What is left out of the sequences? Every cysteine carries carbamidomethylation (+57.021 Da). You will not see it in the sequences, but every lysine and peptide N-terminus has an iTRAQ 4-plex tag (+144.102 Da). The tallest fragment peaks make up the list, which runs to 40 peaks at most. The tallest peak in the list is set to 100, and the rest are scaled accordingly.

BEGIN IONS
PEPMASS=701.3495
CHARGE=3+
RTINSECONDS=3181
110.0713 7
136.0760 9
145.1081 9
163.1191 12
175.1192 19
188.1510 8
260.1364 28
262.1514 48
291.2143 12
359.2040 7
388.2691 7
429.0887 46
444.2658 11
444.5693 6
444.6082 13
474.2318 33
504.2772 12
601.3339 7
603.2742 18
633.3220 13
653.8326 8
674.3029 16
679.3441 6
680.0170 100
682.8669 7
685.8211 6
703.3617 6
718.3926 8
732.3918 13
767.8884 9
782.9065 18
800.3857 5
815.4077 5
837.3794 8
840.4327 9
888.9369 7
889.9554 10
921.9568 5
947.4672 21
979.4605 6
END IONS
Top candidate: DVDEAYM[Oxidation]NKVELESR
Confidence: 99%
Modified residues: oxidation on M7
Theoretical neutral mass: 2101.0241 Da
Explained intensity: 56%
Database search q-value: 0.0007
Protein match: Keratin, type II cytoskeletal 8 (KRT8, P05787)
Location: 199-213
Measured neutral mass: 2101.027 Da
Residues the ladder does not order: A5-Y6, M7-K9, L12-E13
Peak labels:
175.1192 → y1+ +R
262.1514 → y2+ +S
504.2772 → y4+ +LE
633.3220 → y5+ +E
732.3918 → y6+ +V
921.9568 → y14++
260.1364 → b1+ +D
359.2040 → b2+ +V
474.2318 → b3+ +D
603.2742 → b4+ +E
837.3794 → b6+ +AY
685.8211 → b9++ +M[Oxidation]NK
889.9554 → y14-CH4SO++
680.0170 → precursor-CH4SO+++
136.0760 → Imm-Y
145.1081 → cleaved tag

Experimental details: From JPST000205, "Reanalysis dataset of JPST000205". The sample was obtained from Homo sapiens. Recorded for this sample: strain: HCT116; material: cells; health: colorectal cancer; itraq mix: metastatic clone (116, 117) vs non-metastatic parent clone (114, 115). The proteins underwent trypsin digestion. Acquisition was done on LTQ Orbitrap Velos.